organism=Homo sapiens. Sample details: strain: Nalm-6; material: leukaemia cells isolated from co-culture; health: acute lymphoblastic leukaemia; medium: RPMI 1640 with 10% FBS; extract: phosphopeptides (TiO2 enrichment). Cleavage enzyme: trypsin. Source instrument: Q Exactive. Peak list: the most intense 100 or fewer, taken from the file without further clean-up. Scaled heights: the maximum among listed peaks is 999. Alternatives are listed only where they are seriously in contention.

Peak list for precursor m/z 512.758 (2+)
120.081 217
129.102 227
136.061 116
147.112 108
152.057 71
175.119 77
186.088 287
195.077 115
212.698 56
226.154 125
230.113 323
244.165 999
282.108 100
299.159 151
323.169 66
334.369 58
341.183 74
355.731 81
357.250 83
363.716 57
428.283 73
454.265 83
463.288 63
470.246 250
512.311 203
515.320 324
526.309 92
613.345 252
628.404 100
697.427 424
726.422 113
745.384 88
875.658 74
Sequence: TQS[+79.9663]LSALPK
Posterior probability: 0.99
Elemental formula: C41H74N11O17P | Calculated monoisotopic mass: 1023.5002 Da | Share of listed intensity explained: 50% | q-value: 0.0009 | Observed mass: 1023.501 Da
Marked peaks: y1-H2O at 129.102, y1 at 147.112, y2-H2O at 226.154, b2 at 230.113, y2 at 244.165, y3 at 357.250, y4 at 428.283, y5 at 515.320, y6 at 628.404, y7-H3PO4 at 697.427